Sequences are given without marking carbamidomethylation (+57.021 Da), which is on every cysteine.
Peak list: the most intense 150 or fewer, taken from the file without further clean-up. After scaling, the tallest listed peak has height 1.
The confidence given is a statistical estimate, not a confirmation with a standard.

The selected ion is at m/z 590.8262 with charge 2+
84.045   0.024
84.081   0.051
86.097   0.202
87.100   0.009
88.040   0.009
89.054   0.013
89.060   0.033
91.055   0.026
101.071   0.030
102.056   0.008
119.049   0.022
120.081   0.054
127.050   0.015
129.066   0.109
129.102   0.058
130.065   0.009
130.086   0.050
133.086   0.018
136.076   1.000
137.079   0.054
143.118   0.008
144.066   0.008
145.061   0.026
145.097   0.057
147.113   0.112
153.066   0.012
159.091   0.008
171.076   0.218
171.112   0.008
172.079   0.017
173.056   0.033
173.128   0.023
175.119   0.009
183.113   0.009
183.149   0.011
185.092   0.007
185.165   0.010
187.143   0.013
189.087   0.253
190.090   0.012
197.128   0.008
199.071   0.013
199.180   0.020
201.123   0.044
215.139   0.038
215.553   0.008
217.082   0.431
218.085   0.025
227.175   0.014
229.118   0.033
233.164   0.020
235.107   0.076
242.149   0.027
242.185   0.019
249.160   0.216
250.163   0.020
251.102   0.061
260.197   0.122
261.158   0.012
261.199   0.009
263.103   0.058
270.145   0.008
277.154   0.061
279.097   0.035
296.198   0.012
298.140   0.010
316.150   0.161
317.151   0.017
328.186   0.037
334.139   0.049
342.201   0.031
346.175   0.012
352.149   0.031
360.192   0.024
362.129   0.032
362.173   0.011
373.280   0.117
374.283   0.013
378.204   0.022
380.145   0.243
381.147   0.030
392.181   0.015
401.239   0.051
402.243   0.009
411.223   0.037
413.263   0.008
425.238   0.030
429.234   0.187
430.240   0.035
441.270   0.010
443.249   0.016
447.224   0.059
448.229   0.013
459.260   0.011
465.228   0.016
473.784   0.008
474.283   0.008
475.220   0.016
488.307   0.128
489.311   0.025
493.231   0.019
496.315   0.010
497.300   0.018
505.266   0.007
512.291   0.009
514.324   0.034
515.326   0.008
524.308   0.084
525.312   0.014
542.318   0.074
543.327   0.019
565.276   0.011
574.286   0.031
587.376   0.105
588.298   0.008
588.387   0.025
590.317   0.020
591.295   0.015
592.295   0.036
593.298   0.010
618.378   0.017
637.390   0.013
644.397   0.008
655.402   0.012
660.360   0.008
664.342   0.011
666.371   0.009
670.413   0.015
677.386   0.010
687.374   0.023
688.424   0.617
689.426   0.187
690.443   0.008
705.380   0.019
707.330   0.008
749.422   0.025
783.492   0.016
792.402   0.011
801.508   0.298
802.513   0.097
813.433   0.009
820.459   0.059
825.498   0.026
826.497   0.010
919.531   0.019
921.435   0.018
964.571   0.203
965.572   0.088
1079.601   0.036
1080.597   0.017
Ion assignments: 147.113 (y1 +K) | 260.197 (y2 +L) | 373.280 (y3 +L) | 488.307 (y4 +D) | 587.376 (y5 +V) | 688.424 (y6 +T) | 801.508 (y7 +I) | 964.571 (y8 +Y) | 1079.601 (y9 +D) | 217.082 (b2 +TD) | 380.145 (b3 +Y) | 493.231 (b4 +I) | 129.102 (y1-18) | 130.086 (y1-17) | 242.185 (y2-18) | 670.413 (y6-18) | 783.492 (y7-18) | 473.784 (y8-18(2+)) | 199.071 (b2-18) | 475.220 (b4-18) | 189.087 (a2) | 352.149 (a3) | 173.128 (int. TV-28) | 183.113 (int. TV-18) | 187.143 (int. IT-28) | 197.128 (int. IT-18) | 199.180 (int. LL-28) | 201.123 (int. TV) | 215.139 (int. IT) | 227.175 (int. LL) | 229.118 (int. DL) | 249.160 (int. YI-28) | 251.102 (int. DY-28) | 277.154 (int. YI) | 279.097 (int. DY) | 298.140 (int. TVD-18) | 316.150 (int. TVD) | 328.186 (int. VDL) | 342.201 (int. DLL) | 360.192 (int. YIT-18) | 378.204 (int. YIT) | 392.181 (int. DYI) | 429.234 (int. ITVD) | 441.270 (int. VDLL) | 84.081 (imm K-17) | 86.097 (imm L/I) | 88.040 (imm D) | 136.076 (imm Y) | 87.100 (imm L/I+i) | 137.079 (imm Y+i) | 190.090 (a2+i) | 218.085 (b2+i) | 250.163 (int. YI-28+i) | 261.199 (y2+i) | 317.151 (int. TVD+i) | 374.283 (y3+i) | 381.147 (b3+i) | 430.240 (int. ITVD+i) | 474.283 (y8-18(2+)+i) | 489.311 (y4+i) | 689.426 (y6+i) | 802.513 (y7+i) | 965.572 (y8+i) | 1080.597 (y9+i)
Call: TDYITVDLLK (99%)
Modified residues: none | Intensity explained: 74% | Bond coverage: 9 of 9 | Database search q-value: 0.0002 | From protein: Peptidase, M16 family (PBR_1208, D8DZ96) | Residues: 475-484 | Organism: Segatella baroniae | Neutral mass: 1179.638 Da | Order not fixed by the main ion series: none
Probable second peptide in the scan: DFVAMSTGILK, 2+, precursor 591.32. Ions: 263.103 (b2) | 362.173 (b3) | 618.378 (y6) | 749.422 (y7) | 820.459 (y8) | 919.531 (y9)

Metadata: Taxon: Segatella baroniae B14. The sample: strain: B14; material: cells; medium: M2-B. Protein digestion was performed with trypsin. Precursors were fragmented using HCD; instrument: Q Exactive HF.